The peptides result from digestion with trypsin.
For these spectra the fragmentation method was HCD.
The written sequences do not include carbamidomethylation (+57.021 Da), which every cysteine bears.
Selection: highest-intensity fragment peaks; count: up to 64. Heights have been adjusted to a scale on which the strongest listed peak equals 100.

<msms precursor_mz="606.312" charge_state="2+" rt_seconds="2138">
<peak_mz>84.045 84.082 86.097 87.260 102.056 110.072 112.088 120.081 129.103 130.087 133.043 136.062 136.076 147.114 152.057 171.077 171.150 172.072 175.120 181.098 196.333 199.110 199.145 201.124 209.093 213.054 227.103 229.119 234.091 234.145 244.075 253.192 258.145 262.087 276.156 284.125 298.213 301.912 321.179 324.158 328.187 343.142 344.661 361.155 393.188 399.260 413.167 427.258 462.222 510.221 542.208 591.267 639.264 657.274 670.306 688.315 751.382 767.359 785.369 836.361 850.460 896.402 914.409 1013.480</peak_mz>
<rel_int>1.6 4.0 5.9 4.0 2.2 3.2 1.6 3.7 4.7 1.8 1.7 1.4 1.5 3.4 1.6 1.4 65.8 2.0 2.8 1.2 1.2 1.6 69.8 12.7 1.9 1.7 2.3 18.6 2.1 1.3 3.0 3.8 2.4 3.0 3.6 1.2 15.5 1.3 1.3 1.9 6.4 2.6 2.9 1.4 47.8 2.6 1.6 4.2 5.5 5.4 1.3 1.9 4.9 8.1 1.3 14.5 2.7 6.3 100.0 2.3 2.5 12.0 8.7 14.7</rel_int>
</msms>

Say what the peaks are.
y1+ at 147.114; y2+ at 276.156; y4+ at 462.222; y5+ at 591.267; y6+ at 688.315; y6++ at 344.661; y7+ at 785.369; y7++ at 393.188; y8+ at 914.409; y9+ at 1013.480; b2+ at 199.145; b3+ at 298.213; b4+ at 427.258; y1-H2O+ at 129.103; y1-NH3+ at 130.087; y2-H2O+ at 258.145; y6-H2O+ at 670.306; y7-H2O+ at 767.359; y8-H2O+ at 896.402; a2+ at 171.150; a4+ at 399.260; internal-EP-CO at 199.110; internal-VE-CO at 201.124; internal-EP-H2O at 209.093; internal-EP at 227.103; internal-VE at 229.119; internal-PEG at 284.125; internal-EPP at 324.158; internal-VVE at 328.187; internal-PEGE at 413.167; internal-PPEGE at 510.221; internal-PEGEE at 542.208; internal-PPEGEE at 639.264; imm. E-H2O at 84.045; imm. K-NH3 at 84.082; imm. E at 102.056

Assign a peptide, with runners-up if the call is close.
VVVEPPEGEEK (prob. 99%)

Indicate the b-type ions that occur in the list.
b2, b3 and b4.

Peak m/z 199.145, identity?
At m/z 199.145: b2+, corresponding to the first 2 residues (VV), charge 1+.

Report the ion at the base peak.
Ion y7+ is the peak at m/z 785.369: the last 7 residues (PPEGEEK), charge 1+.

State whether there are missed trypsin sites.
No missed sites.